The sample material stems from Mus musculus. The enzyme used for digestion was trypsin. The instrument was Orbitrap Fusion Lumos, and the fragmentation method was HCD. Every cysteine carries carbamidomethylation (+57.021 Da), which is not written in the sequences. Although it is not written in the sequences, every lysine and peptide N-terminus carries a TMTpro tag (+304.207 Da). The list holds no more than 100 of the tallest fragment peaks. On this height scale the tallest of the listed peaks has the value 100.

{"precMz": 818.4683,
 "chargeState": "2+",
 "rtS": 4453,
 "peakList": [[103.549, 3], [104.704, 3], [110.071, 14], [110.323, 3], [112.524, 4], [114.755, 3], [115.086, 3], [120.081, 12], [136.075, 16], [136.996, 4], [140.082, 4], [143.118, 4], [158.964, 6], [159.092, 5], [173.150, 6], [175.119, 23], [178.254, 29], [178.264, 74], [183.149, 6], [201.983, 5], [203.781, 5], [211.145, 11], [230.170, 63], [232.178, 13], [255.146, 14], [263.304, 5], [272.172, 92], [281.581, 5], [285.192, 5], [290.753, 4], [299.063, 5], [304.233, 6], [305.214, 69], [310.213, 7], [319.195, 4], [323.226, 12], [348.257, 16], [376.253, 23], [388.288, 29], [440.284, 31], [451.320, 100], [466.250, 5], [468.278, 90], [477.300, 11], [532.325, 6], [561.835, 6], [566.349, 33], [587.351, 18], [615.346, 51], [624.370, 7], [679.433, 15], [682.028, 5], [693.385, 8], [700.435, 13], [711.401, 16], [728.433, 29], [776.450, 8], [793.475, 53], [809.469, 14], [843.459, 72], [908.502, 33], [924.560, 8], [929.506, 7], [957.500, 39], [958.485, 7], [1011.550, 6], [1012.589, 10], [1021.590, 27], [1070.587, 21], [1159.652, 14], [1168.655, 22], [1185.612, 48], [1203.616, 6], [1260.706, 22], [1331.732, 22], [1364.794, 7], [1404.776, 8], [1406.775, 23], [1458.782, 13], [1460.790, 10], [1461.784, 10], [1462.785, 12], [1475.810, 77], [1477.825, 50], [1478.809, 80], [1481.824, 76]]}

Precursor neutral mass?
Take the m/z, subtract 1.00728, multiply what remains by 2, and you get 1634.922 Da.

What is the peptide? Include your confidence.
YFLDNLDK
ID confidence: almost certain, 99%

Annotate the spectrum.
- 451.320: y1
- 468.278: b1
- 843.459: b4
- 305.214: tag ion
- 793.475: y4
- 615.346: b2
- 1185.612: b7
- 957.500: b5
- 566.349: y2
- 908.502: y5
- 440.284: a1
- 728.433: b3
- 1021.590: y6
- 1168.655: y7
- 1070.587: b6
- 587.351: a2
- 136.075: Imm-Y
- 679.433: y3
- 809.469: precursor-18^2
- 700.435: a3
- 120.081: Imm-F
- 776.450: y4-17
- 929.506: a5